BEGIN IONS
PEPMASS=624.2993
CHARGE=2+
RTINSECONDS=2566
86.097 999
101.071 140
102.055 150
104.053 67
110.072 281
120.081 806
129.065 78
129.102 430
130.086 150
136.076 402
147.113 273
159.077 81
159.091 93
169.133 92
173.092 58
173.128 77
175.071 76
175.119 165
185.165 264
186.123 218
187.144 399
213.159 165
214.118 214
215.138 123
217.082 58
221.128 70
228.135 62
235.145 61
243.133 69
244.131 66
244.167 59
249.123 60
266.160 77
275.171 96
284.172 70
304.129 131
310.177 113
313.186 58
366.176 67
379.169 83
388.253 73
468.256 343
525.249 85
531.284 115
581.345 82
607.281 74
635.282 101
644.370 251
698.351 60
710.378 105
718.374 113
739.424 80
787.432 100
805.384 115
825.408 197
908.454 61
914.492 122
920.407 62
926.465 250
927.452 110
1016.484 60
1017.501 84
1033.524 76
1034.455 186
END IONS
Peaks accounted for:
Imm-L/I	86.097
Imm-E	102.055
Imm-H	110.072
Imm-F	120.081
y_1-H2O	129.102
y_1-NH3	130.086
y_1	147.113
b_2	175.071
y_2-H2O	266.160
y_2	284.172
b_3-H2O	304.129
y_4	468.256
y_5	581.345
y_6	710.378
y_7	825.408
y_8-H2O	908.454
y_8	926.465
Possible sequences:
- SSFTDELPSHK, almost certain
Molecular formula: C54H82N14O20
Mass error: +0.9 ppm
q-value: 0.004

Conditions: Sample species: Maribacter sp. MAR_2009_72. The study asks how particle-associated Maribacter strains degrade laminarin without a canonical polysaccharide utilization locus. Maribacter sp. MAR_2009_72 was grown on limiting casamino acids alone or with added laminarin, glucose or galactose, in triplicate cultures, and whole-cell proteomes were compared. The sample: strain: MAR_2009_72 (DSM 29384); material: cells; medium: HaHa_100V with 0.3 g/L casamino acids; treatment: galactose; dose: 2 g/L; time: harvest at OD600 0.25. Protein digestion was performed with trypsin. Fragment spectra were generated by HCD and measured on Q Exactive HF.